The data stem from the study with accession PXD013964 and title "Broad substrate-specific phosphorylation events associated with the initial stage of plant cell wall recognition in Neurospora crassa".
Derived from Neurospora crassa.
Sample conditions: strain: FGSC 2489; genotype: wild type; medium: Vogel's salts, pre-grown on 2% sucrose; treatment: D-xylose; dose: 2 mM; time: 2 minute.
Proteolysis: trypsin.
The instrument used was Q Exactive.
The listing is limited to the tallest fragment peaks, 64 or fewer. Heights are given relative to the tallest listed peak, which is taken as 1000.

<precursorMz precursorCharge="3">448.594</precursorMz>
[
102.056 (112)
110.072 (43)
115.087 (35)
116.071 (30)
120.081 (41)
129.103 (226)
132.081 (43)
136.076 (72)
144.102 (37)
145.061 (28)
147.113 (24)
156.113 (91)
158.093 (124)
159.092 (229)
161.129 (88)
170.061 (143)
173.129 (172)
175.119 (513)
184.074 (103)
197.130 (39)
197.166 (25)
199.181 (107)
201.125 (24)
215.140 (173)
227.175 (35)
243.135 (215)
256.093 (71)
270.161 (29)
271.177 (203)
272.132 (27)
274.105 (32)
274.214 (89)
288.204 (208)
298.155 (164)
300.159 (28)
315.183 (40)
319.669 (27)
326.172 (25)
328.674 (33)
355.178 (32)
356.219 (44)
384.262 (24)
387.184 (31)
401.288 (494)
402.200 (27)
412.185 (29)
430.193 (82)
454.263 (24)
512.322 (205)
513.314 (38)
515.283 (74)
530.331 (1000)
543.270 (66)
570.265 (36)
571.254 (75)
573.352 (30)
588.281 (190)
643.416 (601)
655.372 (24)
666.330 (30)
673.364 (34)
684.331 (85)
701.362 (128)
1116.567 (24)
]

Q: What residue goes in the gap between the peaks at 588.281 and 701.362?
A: Gap 113.081: leucine or isoleucine (L/I), residue mass 113.084.

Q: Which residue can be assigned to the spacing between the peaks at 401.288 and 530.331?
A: Delta = 129.043; match: glutamate (E) (residue mass 129.043).

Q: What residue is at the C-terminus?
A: Residue: arginine (R).

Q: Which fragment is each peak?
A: y1 175.119; y2 288.204; y3 401.288; y4 530.331; y5 643.416; b2 315.183; b2++ 158.093; b5 588.281; b6 701.362; y2-NH3 271.177; y3-NH3 384.262; y4-H2O 512.322; b2-NH3 298.155; b3-NH3 355.178; b5-H2O 570.265; b5-NH3 571.254; b6-NH3 684.331; a6 673.364; GS internal 145.061; IL-CO internal 199.181; EI-CO internal 215.140; IL internal 227.175; EI internal 243.135; GSE-H2O internal 256.093; GSE internal 274.105; EIL internal 356.219; KGSE internal 402.200; imm(E) 102.056; imm(W) 159.092

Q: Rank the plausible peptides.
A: WKGSEILELLR 99%

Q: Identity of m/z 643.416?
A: The ion y5 gives the peak at m/z 643.416; it corresponds to the last 5 residues (LELLR), charge 1+.

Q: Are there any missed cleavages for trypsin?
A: 1 (after K2).

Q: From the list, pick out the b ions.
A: b2, b5 and b6.

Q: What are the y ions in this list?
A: y1, y2, y3, y4 and y5.